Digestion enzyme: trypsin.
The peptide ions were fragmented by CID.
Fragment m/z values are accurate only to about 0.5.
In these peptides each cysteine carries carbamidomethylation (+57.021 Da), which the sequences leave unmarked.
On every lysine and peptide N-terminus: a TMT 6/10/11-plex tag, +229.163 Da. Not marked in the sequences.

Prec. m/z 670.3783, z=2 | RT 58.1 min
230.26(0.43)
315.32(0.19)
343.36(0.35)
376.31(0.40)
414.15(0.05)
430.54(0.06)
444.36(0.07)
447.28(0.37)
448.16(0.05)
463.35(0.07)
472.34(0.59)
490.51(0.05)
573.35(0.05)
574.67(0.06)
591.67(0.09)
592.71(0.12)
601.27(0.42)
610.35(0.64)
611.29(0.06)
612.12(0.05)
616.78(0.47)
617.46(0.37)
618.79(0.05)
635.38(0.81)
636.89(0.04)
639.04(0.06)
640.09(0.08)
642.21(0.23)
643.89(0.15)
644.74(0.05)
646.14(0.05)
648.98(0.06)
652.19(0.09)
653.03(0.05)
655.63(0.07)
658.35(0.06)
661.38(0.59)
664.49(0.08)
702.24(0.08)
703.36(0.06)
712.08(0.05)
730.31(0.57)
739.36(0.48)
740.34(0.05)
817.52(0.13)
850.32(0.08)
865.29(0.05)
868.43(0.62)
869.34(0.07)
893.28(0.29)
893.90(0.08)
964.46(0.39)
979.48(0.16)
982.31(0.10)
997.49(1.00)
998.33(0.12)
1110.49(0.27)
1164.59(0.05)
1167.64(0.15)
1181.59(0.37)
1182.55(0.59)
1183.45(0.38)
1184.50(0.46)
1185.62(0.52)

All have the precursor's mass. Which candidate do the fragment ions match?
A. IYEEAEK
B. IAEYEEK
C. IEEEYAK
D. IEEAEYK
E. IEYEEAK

C, IEEEYAK.

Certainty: very high, 99%
Marked peaks:
315.32 a1
343.36 b1
376.31 y1
444.36 a2
447.28 y2
448.16 y2+i
472.34 b2
573.35 a3
601.27 b3
610.35 y3
611.29 y3+i
661.38 p-H2O²⁺
730.31 b4
739.36 y4
740.34 y4+i
868.43 y5
869.34 y5+i
893.28 b5
964.46 b6
979.48 y6-H2O
997.49 y6
998.33 y6+i